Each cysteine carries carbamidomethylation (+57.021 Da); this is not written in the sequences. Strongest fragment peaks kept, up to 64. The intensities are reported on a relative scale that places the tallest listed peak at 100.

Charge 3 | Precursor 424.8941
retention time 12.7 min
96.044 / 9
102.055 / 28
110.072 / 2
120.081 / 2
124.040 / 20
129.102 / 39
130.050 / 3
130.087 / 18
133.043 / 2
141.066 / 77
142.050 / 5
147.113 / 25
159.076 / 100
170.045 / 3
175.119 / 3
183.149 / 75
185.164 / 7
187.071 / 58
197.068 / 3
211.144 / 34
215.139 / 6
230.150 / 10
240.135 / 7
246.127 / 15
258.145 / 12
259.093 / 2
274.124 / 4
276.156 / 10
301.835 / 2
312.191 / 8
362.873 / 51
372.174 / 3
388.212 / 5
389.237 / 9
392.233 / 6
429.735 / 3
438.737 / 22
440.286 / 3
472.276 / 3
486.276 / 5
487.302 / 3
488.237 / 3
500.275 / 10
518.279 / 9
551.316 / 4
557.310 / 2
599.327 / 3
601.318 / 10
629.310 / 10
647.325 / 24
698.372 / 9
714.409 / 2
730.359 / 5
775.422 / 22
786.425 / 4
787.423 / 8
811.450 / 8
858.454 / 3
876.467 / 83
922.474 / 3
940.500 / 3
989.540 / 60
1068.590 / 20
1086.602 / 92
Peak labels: 102.055 (immonium E), 129.102 (y1-H2O), 130.087 (y1-NH3), 147.113 (y1), 159.076 (a2), 183.149 (int. PL-CO), 187.071 (b2), 211.144 (int. PL), 215.139 (int. LT), 230.150 (int. TK), 258.145 (y2-H2O), 259.093 (int. EE), 276.156 (y2), 312.191 (int. PLT), 362.873 (y9(3+)), 372.174 (int. EEI), 388.212 (y6(2+)), 389.237 (y3), 429.735 (y7-H2O(2+)), 438.737 (y7(2+)), 440.286 (int. PLTK), 472.276 (int. LTKE), 486.276 (y8-H2O(2+)), 488.237 (int. TKEE), 500.275 (y4-H2O), 518.279 (y4), 599.327 (y10-H2O(2+)), 629.310 (y5-H2O), 647.325 (y5), 698.372 (int. PLTKEE), 775.422 (y6), 858.454 (y7-H2O), 876.467 (y7), 989.540 (y8), 1068.590 (y9-H2O), 1086.602 (y9)
Leading candidate: GEPLTKEEIEK, 0.99
Mods: none | Matched intensity: 80% | Bonds covered: 9 of 10 | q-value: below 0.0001 | Precursor neutral mass: 1271.660 Da

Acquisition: In terms of species, the sample is from Sordaria macrospora. Experimental condition: strain: R19027 (wild type); genotype: wild type; genome: PRJNA391581; material: mycelium; time: 7 days; medium: BMM liquid medium; method: trypsin digestion, pH 8. The proteins were cleaved with trypsin.